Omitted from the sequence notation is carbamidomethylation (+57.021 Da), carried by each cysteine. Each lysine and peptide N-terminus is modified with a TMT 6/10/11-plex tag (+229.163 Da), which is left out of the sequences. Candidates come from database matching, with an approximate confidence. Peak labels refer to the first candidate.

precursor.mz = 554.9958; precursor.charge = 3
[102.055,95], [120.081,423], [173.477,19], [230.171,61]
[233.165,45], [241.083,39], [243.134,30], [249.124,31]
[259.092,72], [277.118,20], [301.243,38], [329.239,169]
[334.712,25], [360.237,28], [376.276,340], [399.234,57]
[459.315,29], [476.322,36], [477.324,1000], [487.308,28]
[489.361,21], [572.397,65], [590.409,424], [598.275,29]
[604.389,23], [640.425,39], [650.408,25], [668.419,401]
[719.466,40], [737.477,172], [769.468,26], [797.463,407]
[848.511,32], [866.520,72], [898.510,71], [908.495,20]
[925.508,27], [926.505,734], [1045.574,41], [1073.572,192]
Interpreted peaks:
376.276: y1+
477.324: y2+
590.409: y3+
737.477: y4+
866.520: y5+
329.239: b1+
668.419: b4+
797.463: b5+
926.505: b6+
1073.572: b7+
459.315: y2-H2O+
572.397: y3-H2O+
719.466: y4-H2O+
360.237: y4-H2O++
848.511: y5-H2O+
650.408: b4-H2O+
908.495: b6-H2O+
301.243: a1+
640.425: a4+
769.468: a5+
898.510: a6+
1045.574: a7+
241.083: int EE-H2O
243.134: int EL
249.124: int EF-CO
259.092: int EE
277.118: int EF
598.275: int PELEE
102.055: immonium E
120.081: immonium F
230.171: cleaved tag
ID: VPELEEFLTK
Assignment confidence: 99%
PTMs: only the fixed ones | Chemical formula: C72[13C]8H129N13[15N]2O22 | Precursor mass error: +0.6 ppm | Intensity explained: 95% | Backbone bonds with an ion: 7 of 9 | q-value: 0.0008 | Observed mass: 1661.966 Da | Residues whose order the peaks leave open: P2-L4

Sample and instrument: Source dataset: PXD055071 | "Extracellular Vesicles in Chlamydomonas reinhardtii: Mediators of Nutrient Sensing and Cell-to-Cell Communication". This one is from Chlamydomonas reinhardtii. Conditions of this sample: material: extracellular vesicles from culture medium. Peptides were generated by digestion with trypsin. Precursors were fragmented using HCD; instrument: Orbitrap Fusion.